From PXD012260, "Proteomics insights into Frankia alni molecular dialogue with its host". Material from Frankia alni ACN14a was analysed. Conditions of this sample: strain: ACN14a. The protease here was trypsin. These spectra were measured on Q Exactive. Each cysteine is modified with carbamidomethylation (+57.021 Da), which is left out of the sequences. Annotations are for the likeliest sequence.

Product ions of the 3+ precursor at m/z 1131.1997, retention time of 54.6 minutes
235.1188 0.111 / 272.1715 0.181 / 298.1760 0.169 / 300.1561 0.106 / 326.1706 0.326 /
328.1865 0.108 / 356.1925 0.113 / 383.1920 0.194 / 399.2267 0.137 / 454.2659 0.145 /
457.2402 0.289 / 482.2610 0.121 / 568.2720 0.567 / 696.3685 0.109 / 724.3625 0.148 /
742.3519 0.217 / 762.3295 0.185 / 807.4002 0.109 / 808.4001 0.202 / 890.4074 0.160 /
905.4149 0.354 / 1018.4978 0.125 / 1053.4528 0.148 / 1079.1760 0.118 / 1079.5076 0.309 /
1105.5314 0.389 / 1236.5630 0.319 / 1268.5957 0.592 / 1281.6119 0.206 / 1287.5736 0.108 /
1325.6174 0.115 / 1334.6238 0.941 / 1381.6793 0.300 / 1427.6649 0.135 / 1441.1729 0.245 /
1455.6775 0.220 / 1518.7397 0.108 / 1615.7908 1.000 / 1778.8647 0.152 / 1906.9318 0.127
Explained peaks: 272.1715 (y2 +PR) | 742.3519 (y6) | 905.4149 (y7 +Y) | 1018.4978 (y8 +I) | 1105.5314 (y9 +S) | 1268.5957 (y10 +Y) | 1381.6793 (y11 +L) | 1518.7397 (y12 +H) | 1615.7908 (y13 +P) | 808.4001 (y13++) | 1778.8647 (y14 +Y) | 1236.5630 (y20++) | 1334.6238 (y22++ +PV) | 1455.6775 (y25++ +GGQ) | 1079.1760 (y28+++ +PDI) | 482.2610 (b5) | 724.3625 (b8 +GGQ) | 1325.6174 (b24++) | 454.2659 (a5) | 696.3685 (a8) | 235.1188 (internal PH) | 326.1706 (internal PDI) | 356.1925 (internal IGGQ) | 383.1920 (internal PDIG) | 568.2720 (internal PDIGGQ) | 1079.5076 (y28+++ M+1)
Top candidate: GVPDIGGQPVGTEYDQYPHLYSIYGSYYPR
Reliability: 90%
Modifications: none
Chemical formula: C157H219N37O48
Mass error: -1.8 ppm
Explained intensity: 77%
Residues the ladder does not order: G1-V2, P3-I5, G6-Q8, P9-V10, G11-Q16, G25-Y28, P29-R30